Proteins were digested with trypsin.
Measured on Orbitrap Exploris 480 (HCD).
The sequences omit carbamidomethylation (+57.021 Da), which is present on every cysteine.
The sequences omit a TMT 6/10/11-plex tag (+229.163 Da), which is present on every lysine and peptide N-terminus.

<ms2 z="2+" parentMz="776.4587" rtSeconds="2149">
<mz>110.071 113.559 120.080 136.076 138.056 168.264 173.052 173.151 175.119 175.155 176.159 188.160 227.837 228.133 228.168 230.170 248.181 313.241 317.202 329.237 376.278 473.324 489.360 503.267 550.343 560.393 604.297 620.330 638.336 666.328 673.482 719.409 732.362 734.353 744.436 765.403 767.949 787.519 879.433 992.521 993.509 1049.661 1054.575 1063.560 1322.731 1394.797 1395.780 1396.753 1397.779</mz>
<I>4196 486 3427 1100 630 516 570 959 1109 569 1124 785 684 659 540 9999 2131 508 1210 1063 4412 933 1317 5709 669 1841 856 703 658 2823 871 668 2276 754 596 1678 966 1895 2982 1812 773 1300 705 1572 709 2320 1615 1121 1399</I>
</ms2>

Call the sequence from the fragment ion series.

The precursor's neutral mass is 1550.903 Da, given m/z 776.4587 and charge 2+.

y ladder, read from the C-terminal end, beginning with water plus a proton (19.018):
y1 376.278: +357.260 = K(+229.16)
y2 489.360: +113.082 = L/I
y3 560.393: +71.033 = A
y4 673.482: +113.089 = L/I
y5 787.519: +114.037 = N
y7 1049.661: +262.142 = a gap consistent with V + Y
Gap from the last y ion to MH+: 502.25 = residues left unassigned

The b ions, taken from the N-terminus, build up from a proton (1.007):
b1 317.202: +316.195 = S with the terminal +229.16
b? 503.267: +186.065 = a gap consistent with W, or A + D, or E + G
b? 666.328: +163.061 = Y
b? 765.403: +99.075 = V
b? 879.433: +114.030 = N
b? 992.521: +113.088 = L/I
b? 1063.560: +71.039 = A
Step from the final b ion to the whole peptide (MH+ - H2O): 470.34 = a gap consistent with K(+229.16) + L/I

Reading, N- to C-terminus: S[gap 186.065]YVNLALK (unresolved stretches are given as masses). L is written for L/I.

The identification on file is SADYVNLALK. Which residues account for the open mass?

186.065 = AD (calculated 186.064)
Peptide mass: 1550.907 Da (calculated).

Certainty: secure, 99%
Ions assigned: imm(Y) = 136.076, internal NL = 228.133, whole tag = 230.170, b(1) = 317.202, y(1) = 376.278, y(2) = 489.360, b(3) = 503.267, y(3) = 560.393, a(4) = 638.336, b(4) = 666.328, y(4) = 673.482, b(5) = 765.403, prec-NH3++ = 767.949, y(5) = 787.519, b(6) = 879.433, b(7) = 992.521, y(7) = 1049.661, b(8) = 1063.560